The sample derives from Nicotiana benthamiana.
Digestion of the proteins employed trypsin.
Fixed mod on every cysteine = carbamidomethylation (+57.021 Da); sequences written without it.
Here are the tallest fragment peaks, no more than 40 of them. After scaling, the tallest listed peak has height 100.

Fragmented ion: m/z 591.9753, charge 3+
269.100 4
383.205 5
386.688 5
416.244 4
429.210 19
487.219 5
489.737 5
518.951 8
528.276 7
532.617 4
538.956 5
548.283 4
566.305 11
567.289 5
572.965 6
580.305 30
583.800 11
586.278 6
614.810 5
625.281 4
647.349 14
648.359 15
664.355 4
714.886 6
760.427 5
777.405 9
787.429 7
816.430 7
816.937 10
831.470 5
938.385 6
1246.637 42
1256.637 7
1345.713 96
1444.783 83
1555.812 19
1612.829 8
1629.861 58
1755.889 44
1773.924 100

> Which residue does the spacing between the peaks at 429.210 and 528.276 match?
The residue mass of valine (V) is 99.068, which matches the gap of 99.066.

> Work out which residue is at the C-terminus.
It is lysine (K).

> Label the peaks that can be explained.
y4 (548.283), y5 (647.349), y6 (760.427), y7 (831.470), y7++ (416.244), y10++ (566.305), y11 (1246.637), y12 (1345.713), y13 (1444.783), y15 (1629.861), y16+++ (572.965), b5 (429.210), b6 (528.276), y11-H2O++ (614.810), y12-H2O++ (664.355), y14-NH3 (1555.812), y15-NH3 (1612.829)

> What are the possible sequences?
GSGQVVDGDKAIVYTHK (near certain)